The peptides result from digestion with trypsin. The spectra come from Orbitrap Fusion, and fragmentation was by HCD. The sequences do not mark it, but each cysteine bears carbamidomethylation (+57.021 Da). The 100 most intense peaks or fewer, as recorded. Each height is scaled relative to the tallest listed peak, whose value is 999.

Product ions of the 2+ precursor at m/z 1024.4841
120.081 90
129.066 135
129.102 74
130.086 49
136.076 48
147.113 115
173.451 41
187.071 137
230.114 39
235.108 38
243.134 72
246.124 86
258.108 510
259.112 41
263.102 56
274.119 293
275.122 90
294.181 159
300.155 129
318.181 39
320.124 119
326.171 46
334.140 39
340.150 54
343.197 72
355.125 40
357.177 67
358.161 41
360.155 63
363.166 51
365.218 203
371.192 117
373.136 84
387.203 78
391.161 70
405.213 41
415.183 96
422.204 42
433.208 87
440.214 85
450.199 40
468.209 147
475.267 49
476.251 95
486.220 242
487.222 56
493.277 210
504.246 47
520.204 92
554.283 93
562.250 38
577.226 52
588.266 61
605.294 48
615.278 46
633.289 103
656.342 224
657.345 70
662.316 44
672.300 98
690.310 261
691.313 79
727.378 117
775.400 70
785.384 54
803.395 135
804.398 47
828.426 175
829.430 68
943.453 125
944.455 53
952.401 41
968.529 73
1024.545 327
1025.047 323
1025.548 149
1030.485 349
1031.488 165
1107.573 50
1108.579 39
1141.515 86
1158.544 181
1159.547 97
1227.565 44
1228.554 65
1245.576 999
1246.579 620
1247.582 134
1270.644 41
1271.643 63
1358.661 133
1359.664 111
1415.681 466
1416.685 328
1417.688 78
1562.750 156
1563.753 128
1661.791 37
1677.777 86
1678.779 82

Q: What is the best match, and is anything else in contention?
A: AGELDFGISQSDTAYQAFK
Match probability: 99%

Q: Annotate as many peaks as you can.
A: Imm-F (120.081) | b(2) (129.066) | y(1)-H2O (129.102) | y(1)-NH3 (130.086) | Imm-Y (136.076) | y(1) (147.113) | int(GE) (187.071) | a(3) (230.114) | int(AY) (235.108) | int(EL) (243.134) | b(3) (258.108) | b(3) M+1 (259.112) | int(DF) (263.102) | y(2) (294.181) | int(GEL) (300.155) | int(FGI) (318.181) | int(DFG) (320.124) | int(ELD-H2O) (340.150) | a(4) (343.197) | int(ELD) (358.161) | int(AYQ) (363.166) | y(3) (365.218) | b(4) (371.192) | int(FGIS) (405.213) | int(GELD) (415.183) | int(LDFG) (433.208) | b(5)-H2O (468.209) | y(4)-H2O (475.267) | y(4)-NH3 (476.251) | b(5) (486.220) | b(5) M+1 (487.222) | y(4) (493.277) | a(6) (605.294) | b(6)-H2O (615.278) | b(6) (633.289) | y(5) (656.342) | y(5) M+1 (657.345) | a(7) (662.316) | b(7)-H2O (672.300) | b(7) (690.310) | b(7) M+1 (691.313) | y(6) (727.378) | a(8) (775.400) | b(8)-H2O (785.384) | b(8) (803.395) | b(8) M+1 (804.398) | y(7) (828.426) | y(7) M+1 (829.430) | y(8) (943.453) | y(8) M+1 (944.455) | y(9) (1030.485) | y(9) M+1 (1031.488) | y(10)-NH3 (1141.515) | y(10) (1158.544) | y(10) M+1 (1159.547) | y(11)-H2O (1227.565) | y(11)-NH3 (1228.554) | y(11) (1245.576) | y(11) M+1 (1246.579) | y(11) M+2 (1247.582) | y(12) (1358.661) | y(12) M+1 (1359.664) | y(13) (1415.681) | y(13) M+1 (1416.685) | y(13) M+2 (1417.688) | y(14) (1562.750) | y(14) M+1 (1563.753) | y(15) (1677.777) | y(15) M+1 (1678.779)

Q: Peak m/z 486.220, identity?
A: m/z 486.220, ion b(5), the first 5 residues (AGELD), charge 1+.

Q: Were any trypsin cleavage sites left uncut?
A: Missed cleavages: none.

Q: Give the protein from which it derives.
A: TRAP transporter solute receptor, TAXI family (SMUL_0406, A0AA86DX76, Sulfurospirillum multivorans), residues 74 to 92.